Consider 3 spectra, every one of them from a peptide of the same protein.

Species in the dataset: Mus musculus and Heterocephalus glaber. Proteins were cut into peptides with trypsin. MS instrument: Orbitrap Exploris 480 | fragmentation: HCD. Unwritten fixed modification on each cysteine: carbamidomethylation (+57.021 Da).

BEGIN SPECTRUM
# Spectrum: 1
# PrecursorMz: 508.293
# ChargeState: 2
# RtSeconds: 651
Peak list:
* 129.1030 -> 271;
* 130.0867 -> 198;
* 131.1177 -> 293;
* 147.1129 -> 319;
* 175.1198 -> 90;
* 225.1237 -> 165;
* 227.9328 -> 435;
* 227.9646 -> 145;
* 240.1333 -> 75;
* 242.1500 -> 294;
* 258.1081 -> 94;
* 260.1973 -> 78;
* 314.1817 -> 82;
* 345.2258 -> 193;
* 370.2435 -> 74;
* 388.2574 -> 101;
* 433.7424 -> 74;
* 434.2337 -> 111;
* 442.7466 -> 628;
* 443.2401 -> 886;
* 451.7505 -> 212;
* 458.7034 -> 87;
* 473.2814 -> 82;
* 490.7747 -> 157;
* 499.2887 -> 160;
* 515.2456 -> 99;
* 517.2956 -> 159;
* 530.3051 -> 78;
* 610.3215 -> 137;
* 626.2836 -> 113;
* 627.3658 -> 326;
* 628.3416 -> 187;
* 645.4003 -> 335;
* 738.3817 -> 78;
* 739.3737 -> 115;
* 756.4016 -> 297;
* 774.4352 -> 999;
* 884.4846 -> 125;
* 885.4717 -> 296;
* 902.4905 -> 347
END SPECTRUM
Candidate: IQEKEQIK 0.99
Fragment assignments: y1-18 129.1030; y1-17 130.0867; y1 147.1129; b2-17 225.1237; b2 242.1500; int. QE 258.1081; y2 260.1973; y3-18 370.2435; y3 388.2574; y7-18^2 442.7466; y7-17^2 443.2401; y7^2 451.7505; b4 499.2887; int. QEKE 515.2456; y4 517.2956; b5-18 610.3215; b5 628.3416; y5 645.4003; b6-18 738.3817; b6-17 739.3737; b6 756.4016; y6 774.4352; y7-18 884.4846; y7-17 885.4717; y7 902.4905

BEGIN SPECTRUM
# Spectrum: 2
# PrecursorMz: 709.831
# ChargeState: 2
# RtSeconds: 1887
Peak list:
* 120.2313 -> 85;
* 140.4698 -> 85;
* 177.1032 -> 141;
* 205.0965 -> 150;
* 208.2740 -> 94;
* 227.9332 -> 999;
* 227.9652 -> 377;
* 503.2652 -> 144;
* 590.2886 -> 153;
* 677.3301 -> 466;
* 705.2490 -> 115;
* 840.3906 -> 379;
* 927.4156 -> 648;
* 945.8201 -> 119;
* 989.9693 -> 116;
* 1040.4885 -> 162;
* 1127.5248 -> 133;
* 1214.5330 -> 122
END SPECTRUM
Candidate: GFSSLSYSSGPSSR 0.99
Fragment assignments: a2 177.1032; b2 205.0965; y5 503.2652; y6 590.2886; y7 677.3301; y8 840.3906; y9 927.4156; y10 1040.4885; y11 1127.5248

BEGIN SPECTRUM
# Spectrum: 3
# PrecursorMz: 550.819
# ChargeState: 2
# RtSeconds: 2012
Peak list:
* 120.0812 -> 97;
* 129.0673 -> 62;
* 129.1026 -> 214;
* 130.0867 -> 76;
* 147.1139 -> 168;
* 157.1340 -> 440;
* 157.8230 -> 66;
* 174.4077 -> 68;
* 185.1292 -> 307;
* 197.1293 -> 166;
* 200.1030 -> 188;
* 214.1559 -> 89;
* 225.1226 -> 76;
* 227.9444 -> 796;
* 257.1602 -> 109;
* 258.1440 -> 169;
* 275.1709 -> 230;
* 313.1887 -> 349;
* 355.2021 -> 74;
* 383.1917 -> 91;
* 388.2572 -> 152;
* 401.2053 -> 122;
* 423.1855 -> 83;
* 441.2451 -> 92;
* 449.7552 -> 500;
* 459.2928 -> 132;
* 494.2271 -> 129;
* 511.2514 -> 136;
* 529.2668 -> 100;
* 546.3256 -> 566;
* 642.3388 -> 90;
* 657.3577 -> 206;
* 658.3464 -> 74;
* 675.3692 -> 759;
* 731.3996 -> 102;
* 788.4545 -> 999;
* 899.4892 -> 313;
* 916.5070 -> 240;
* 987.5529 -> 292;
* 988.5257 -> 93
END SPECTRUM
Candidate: LAQLESALQK 0.99
Fragment assignments: y1-18 129.1026; y1-17 130.0867; y1 147.1139; a2 157.1340; b2 185.1292; int. AQ 200.1030; y2-18 257.1602; y2-17 258.1440; y2 275.1709; b3 313.1887; y3 388.2572; int. LESA 401.2053; y8-18^2 449.7552; y4 459.2928; y5 546.3256; b6 642.3388; y6-18 657.3577; y6-17 658.3464; y6 675.3692; y7 788.4545; y8-17 899.4892; y8 916.5070; y9 987.5529

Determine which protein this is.
Keratin, type II cytoskeletal 8 (Krt8, G5BJ39, Heterocephalus glaber).

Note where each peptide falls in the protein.
GFSSLSYSSGPSSR (19-32), IQEKEQIK (91-98), LAQLESALQK (355-364).

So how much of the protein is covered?
Coverage = 32/474 residues = 7%.